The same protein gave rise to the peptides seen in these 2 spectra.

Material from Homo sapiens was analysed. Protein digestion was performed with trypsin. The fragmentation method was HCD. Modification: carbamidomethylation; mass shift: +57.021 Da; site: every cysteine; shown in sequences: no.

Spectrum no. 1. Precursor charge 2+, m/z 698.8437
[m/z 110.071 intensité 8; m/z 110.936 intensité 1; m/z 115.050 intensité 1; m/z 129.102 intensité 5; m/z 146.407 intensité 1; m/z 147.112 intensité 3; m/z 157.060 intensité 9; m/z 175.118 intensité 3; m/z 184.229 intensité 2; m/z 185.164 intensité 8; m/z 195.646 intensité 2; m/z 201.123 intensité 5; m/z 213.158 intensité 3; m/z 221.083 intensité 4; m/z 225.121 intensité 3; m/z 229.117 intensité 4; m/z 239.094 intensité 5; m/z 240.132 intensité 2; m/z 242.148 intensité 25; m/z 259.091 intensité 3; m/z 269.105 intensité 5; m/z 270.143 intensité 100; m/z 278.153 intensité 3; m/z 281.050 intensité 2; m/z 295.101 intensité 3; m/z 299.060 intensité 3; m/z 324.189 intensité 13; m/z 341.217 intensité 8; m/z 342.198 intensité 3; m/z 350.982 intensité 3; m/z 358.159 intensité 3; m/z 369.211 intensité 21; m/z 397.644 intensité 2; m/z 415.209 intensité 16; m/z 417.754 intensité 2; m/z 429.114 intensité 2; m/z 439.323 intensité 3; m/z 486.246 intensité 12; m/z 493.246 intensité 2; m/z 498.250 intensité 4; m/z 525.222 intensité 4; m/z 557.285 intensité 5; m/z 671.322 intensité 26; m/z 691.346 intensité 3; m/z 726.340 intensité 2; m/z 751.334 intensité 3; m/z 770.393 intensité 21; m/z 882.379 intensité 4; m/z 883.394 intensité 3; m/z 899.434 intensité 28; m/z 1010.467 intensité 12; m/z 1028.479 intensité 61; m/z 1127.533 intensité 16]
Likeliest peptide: (+42.01)-NLVEEVNAAHMK
Match confidence: confident
Assigned peaks: 270.14 -> b2; 1028.48 -> y9; 899.43 -> y8; 671.32 -> y6; 242.15 -> a2; 369.21 -> b3; 770.39 -> y7; 415.21 -> y3; 324.19 -> internal-LVE-H2O; 1010.47 -> y9-H2O; 486.25 -> y4; 157.06 -> b1; 185.16 -> internal-LV-CO; 110.07 -> imm H; 341.22 -> a3; 129.10 -> y1-H2O; 201.12 -> internal-VE-CO; 557.29 -> y5; 269.11 -> internal-HM; 229.12 -> internal-VE; 498.25 -> b4; 358.16 -> internal-VEE; 259.09 -> internal-EE; 147.11 -> y1; 342.20 -> internal-LVE; 278.15 -> y2; 213.16 -> internal-LV

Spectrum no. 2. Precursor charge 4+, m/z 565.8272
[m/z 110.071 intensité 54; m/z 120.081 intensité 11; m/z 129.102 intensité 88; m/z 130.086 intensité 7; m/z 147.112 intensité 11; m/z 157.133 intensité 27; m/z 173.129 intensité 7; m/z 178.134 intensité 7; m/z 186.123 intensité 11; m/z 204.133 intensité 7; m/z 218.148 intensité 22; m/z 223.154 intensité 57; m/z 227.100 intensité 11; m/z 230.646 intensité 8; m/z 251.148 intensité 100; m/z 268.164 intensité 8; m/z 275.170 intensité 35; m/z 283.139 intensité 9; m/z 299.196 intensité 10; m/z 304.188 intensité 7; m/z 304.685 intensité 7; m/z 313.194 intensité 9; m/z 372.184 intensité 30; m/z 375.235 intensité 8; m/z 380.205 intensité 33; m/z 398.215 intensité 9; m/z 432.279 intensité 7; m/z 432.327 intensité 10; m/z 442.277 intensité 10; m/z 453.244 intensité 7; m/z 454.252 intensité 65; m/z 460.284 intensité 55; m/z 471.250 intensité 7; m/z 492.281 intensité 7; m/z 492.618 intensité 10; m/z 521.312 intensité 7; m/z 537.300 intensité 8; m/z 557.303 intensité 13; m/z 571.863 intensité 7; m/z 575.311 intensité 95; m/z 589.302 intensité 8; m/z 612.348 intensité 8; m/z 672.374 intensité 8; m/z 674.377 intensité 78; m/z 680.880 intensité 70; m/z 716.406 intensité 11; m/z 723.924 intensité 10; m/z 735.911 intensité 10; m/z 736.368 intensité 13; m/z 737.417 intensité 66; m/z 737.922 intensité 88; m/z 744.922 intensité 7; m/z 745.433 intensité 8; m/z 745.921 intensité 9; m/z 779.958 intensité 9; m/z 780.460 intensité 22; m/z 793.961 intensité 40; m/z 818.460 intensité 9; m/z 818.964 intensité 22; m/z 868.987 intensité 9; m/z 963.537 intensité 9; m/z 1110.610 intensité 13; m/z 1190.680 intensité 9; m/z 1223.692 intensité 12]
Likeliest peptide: HLFKVFGIRFDILVDGKAGK
Match confidence: confident
Assigned peaks: 251.15 -> b2; 575.31 -> y6; 129.10 -> y1-H2O; 737.92 -> b12^2 M+1; 674.38 -> y7; 680.88 -> b11^2; 737.42 -> b12^2; 454.25 -> b11^3; 223.15 -> a2; 460.28 -> y5; 110.07 -> imm H; 793.96 -> b13^2; 275.17 -> y3; 380.21 -> b3-H2O; 372.18 -> internal-DGKA; 557.30 -> y6-H2O; 147.11 -> y1; 120.08 -> imm F; 716.41 -> y13^2; 186.12 -> y2-H2O; 735.91 -> y14-H2O^2; 313.19 -> b5^2; 398.22 -> b3; 818.46 -> y15^2; 230.65 -> y5^2; 375.24 -> internal-FKV; 744.92 -> y14^2; 204.13 -> y2; 304.19 -> b5-H2O^2; 130.09 -> y1-NH3

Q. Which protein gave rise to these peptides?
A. P2X purinoceptor 1 (P2RX1, P51575).

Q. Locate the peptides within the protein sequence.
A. NLVEEVNAAHMK (204-215), HLFKVFGIRFDILVDGKAGK (306-325).

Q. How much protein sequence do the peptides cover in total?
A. Out of 399 residues, 32; that is 8%.